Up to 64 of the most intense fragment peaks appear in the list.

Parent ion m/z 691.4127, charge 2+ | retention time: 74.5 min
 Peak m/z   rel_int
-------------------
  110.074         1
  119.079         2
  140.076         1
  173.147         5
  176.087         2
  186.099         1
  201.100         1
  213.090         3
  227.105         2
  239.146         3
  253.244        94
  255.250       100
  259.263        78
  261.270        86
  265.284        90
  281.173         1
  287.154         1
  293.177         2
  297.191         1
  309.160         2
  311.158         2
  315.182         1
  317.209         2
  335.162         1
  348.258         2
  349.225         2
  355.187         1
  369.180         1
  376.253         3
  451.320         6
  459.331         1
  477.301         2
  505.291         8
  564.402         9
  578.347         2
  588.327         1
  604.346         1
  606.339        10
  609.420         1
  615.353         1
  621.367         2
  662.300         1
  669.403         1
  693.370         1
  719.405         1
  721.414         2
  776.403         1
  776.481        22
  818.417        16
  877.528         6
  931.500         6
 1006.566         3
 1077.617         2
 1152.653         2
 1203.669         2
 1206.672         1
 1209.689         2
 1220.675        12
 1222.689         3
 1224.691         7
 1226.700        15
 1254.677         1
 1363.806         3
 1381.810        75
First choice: [+304.2071]-AETPDIK[+304.2071] [0.50]
Precursor neutral mass: 1380.811 Da
Peak labels: 348.258 [a(1)], 376.253 [b(1)], 451.320 [y(1)], 477.301 [a(2)], 505.291 [b(2)], 564.402 [y(2)], 578.347 [a(3)], 588.327 [b(3)-18], 606.339 [b(3)], 776.481 [y(4)], 818.417 [b(5)], 877.528 [y(5)], 931.500 [b(6)], 1006.566 [y(6)], 1381.810 [prec]

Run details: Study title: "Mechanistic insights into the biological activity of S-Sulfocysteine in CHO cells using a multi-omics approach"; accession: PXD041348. Origin (species): Cricetulus griseus. Sample conditions: run type: fraction series; strain: CHO-K1 GS; material: cells; extract: tryptic peptides, high pH reversed-phase fraction; fraction: fraction 2. Digest: trypsin. Spectra from timsTOF Pro.